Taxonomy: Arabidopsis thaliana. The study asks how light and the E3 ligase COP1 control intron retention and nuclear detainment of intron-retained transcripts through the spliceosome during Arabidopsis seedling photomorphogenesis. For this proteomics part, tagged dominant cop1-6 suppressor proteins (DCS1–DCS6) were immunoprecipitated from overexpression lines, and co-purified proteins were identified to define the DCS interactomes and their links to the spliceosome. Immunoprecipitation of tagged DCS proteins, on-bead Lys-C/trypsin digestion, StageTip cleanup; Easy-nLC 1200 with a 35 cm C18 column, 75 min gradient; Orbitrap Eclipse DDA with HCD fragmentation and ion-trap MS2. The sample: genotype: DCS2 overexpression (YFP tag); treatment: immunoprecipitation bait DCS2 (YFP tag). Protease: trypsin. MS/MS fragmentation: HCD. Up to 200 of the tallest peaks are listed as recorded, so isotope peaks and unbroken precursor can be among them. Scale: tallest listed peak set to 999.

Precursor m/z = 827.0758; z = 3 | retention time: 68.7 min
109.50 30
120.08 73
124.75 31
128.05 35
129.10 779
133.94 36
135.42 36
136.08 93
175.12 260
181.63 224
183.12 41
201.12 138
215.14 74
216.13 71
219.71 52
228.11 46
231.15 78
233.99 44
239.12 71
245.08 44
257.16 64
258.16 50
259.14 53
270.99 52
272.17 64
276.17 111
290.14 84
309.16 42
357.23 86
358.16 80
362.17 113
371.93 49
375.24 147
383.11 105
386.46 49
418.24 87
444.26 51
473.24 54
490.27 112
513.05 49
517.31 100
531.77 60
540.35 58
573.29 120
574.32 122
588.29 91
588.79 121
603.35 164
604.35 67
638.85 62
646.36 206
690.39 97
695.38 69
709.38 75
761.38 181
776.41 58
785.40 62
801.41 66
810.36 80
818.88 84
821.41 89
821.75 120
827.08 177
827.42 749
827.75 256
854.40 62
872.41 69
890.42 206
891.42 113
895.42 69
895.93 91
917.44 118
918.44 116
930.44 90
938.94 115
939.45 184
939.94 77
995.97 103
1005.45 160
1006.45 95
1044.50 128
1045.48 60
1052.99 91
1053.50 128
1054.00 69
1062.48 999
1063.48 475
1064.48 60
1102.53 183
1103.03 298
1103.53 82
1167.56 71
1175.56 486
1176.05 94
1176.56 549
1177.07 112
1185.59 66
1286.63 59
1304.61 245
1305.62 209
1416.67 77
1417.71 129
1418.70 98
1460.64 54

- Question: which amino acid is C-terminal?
  Arginine [R].

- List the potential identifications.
  KFVDISKEDLELGDEDEVKDR - confident

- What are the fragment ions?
  120.08 is F immonium, 175.12 is y1, 201.12 is internal IS, 216.13 is internal SK, 245.08 is internal ED, 259.14 is b2-NH3, 276.17 is b2, 290.14 is y2, 357.23 is b3-H2O, 362.17 is internal FVD, 375.24 is b3, 418.24 is y3, 473.24 is b4-NH3, 490.27 is b4, 517.31 is y4, 531.77 is b9²⁺, 588.29 is y10²⁺, 588.79 is y10²⁺ M+1, 603.35 is b5, 604.35 is b5 M+1, 646.36 is y5, 690.39 is b6, 709.38 is b12²⁺, 761.38 is y6, 821.41 is prec-NH3³⁺, 821.75 is prec-NH3³⁺ M+1, 827.08 is prec³⁺, 872.41 is y7-H2O, 890.42 is y7, 895.42 is y15²⁺, 895.93 is y15²⁺ M+1, 917.44 is b16²⁺, 930.44 is y16-NH3²⁺, 938.94 is y16²⁺, 939.45 is y16²⁺ M+1, 1005.45 is y8, 1006.45 is y8 M+1, 1044.50 is y18-NH3²⁺, 1052.99 is y18²⁺, 1053.50 is y18²⁺ M+1, 1054.00 is y18²⁺ M+2, 1062.48 is y9, 1063.48 is y9 M+1, 1064.48 is y9 M+2, 1102.53 is y19²⁺, 1103.03 is y19²⁺ M+1, 1103.53 is y19²⁺ M+2, 1167.56 is y20-NH3²⁺, 1175.56 is y10, 1176.56 is y10 M+1, 1304.61 is y11, 1417.71 is y12

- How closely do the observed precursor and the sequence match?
  The m/z should be 827.0781 in theory, so the error is -2.8 ppm.

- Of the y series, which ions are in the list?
  y1, y2, y3, y4, y5, y6, y7, y8, y9, y10, y11, y12, y15, y16, y18 and y19.

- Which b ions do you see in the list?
  b2, b3, b4, b5, b6, b9, b12 and b16.